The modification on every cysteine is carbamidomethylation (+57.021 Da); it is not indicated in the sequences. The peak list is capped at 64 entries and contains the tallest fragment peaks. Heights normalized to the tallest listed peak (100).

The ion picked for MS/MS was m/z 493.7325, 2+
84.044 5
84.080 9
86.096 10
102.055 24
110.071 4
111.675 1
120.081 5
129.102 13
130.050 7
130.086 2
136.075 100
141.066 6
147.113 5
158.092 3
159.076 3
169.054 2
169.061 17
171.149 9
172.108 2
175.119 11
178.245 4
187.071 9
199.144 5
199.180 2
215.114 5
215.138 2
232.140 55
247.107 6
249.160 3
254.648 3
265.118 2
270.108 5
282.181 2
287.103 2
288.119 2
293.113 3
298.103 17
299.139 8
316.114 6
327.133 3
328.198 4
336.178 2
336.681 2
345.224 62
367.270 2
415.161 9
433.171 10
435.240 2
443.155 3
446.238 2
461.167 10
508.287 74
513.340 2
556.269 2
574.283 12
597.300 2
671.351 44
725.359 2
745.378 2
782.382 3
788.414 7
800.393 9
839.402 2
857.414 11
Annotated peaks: 175.119: y1 +R; 232.140: y2 +G; 345.224: y3 +I; 508.287: y4 +Y; 254.648: y4(2+); 671.351: y5 +Y; 336.178: y5(2+); 800.393: y6 +E; 857.414: y7 +G; 187.071: b2 +EG; 316.114: b3 +E; 158.092: y1-NH3; 215.114: y2-NH3; 328.198: y3-NH3; 782.382: y6-H2O; 839.402: y7-H2O; 169.061: b2-H2O; 298.103: b3-H2O; 461.167: b4-H2O; 102.055: a1; 159.076: a2; 288.119: a3; 265.118: EY-CO internal; 293.113: EY internal; 299.139: YY-CO internal; 327.133: YY internal; 84.044: imm(E-H2O); 86.096: imm(L/I); 136.075: imm(Y)
Rank 1: EGEYYIGR (prob. 0.99)
Modifications: none
Theoretical neutral mass: 985.4505 Da
Precursor error: -0.1 ppm
Share of listed intensity explained: 77%
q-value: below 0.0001
Organism: Prevotella intermedia
Observed mass: 985.450 Da
Residues whose order the peaks leave open: none

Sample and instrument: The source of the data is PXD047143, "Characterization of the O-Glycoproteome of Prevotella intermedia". The sample comes from Prevotella intermedia ATCC 25611 = DSM 20706. The enzyme used for digestion was trypsin. The instrument was Orbitrap Fusion Lumos.